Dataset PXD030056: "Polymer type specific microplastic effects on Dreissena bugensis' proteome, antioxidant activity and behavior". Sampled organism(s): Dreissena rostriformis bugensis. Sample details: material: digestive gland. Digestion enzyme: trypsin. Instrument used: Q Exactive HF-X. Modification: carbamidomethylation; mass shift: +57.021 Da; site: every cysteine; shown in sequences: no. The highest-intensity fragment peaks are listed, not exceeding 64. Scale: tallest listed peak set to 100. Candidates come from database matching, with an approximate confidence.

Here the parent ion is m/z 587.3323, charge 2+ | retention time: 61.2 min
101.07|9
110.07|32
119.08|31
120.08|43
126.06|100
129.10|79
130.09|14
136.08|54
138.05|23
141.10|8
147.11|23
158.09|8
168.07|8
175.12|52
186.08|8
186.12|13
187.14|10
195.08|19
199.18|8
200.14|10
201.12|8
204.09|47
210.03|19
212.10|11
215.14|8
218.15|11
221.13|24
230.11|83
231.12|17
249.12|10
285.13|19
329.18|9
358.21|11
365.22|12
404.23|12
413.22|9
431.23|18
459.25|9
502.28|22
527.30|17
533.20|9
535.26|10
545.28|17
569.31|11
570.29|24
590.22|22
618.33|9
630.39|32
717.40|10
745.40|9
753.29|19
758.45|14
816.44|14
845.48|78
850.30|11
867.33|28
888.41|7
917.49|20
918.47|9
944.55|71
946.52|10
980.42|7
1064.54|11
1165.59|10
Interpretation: TQVSQSLAIAR 99%
Modified residues: none
Error: -1.1 ppm
Share of listed intensity explained: 26%
Cleavages seen: 5 of 10
Neutral mass: 1172.650 Da
Order not fixed by the main ion series: T1-Q2, S6-A10
Peak annotations:
* 175.12 = y(1) +R
* 630.39 = y(6)
* 758.45 = y(7) +Q
* 845.48 = y(8) +S
* 944.55 = y(9) +V
* 230.11 = b(2) +TQ
* 329.18 = b(3) +V
* 158.09 = y(1)-NH3
* 212.10 = b(2)-H2O
* 101.07 = imm. Q